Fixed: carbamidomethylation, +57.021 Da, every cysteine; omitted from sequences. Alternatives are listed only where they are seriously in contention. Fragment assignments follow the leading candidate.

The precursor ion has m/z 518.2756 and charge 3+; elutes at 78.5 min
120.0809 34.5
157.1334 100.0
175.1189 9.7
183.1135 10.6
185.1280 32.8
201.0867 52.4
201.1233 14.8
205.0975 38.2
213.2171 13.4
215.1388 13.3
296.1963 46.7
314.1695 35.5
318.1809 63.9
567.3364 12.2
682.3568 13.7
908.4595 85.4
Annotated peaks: 175.1189 is y1 | 567.3364 is y5 | 682.3568 is y6 | 908.4595 is y8 | 185.1280 is b2 | 157.1334 is a2 | 201.0867 is internal-AE | 314.1695 is internal-IAE | 120.0809 is F immonium
Plausible peptides:
* AIAELFPEDAALHR - 90%
Elemental formula: C70H109N19O21 | Monoisotopic mass: 1551.8045 Da | Mass error: +0.3 ppm | Bonds covered: 5 of 13 | Protein: Urocanate hydratase (hutU, A0AAJ6ANV2) | Neutral mass: 1551.805 Da | Stretches of unproven order: A1-I2, A3-F6, P7-E8, A10-H13

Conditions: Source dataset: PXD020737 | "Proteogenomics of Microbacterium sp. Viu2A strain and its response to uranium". Biological source: Microbacterium sp. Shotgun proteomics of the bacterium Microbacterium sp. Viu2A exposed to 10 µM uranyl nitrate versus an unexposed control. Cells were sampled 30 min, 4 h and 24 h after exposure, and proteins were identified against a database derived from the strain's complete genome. The sample: strain: Viu2A. The proteins had been digested by trypsin. The instrument in this experiment was Q Exactive HF.